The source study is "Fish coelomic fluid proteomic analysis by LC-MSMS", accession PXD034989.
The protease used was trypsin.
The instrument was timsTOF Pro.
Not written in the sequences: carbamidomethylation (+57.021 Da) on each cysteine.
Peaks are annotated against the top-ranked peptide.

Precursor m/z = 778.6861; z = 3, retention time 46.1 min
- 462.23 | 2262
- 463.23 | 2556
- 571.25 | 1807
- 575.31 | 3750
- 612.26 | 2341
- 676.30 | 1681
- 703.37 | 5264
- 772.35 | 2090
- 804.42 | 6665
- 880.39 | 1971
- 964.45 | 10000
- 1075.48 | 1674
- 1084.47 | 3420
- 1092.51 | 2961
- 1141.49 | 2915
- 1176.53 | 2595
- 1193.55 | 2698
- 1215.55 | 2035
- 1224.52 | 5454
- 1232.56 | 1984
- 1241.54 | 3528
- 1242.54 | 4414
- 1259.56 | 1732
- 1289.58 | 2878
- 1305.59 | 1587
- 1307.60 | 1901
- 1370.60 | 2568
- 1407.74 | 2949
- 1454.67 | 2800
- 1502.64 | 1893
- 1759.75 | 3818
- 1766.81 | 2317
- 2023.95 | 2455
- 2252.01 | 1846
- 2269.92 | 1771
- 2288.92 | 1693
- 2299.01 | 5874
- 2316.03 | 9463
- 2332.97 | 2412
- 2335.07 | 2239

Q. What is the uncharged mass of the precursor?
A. 2333.036 Da, i.e. (m/z − 1.00728) × 3.

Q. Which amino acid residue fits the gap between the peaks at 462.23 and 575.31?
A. The match is leucine or isoleucine (L/I): gap 113.08, residue mass 113.08.

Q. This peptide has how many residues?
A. 20 residues long.

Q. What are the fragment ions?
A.
462.23  y3 +WEK
575.31  y4 +L
703.37  y6 +GA
804.42  y7 +T
964.45  y8 +C
1092.51  y9 +Q
1193.55  y10 +T
1307.60  y12 +GG
1454.67  y13 +F
1766.81  y16 +PSQ
2023.95  y18 +EK
880.39  b7
1084.47  b9 +FG
1141.49  b10 +G
571.25  b10++
1242.54  b11 +T
1370.60  b12 +Q
1759.75  b16
1075.48  y9-NH3
1176.53  y10-NH3
1232.56  y11-H2O
1289.58  y12-H2O
1224.52  b11-H2O

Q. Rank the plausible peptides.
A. YM[+15.9949]EKPSQFGGTQCTGALWEK (99%)

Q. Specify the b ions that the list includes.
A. b7, b9, b10, b11, b12 and b16.

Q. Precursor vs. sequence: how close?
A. That is an error of -3.9 ppm, since the calculated m/z is 778.6892.

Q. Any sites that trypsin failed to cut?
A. No missed cleavages.

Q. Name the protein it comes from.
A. Complement C8 alpha chain (c8a, A0A8D0AGL3, Sander lucioperca), residues 78 to 97.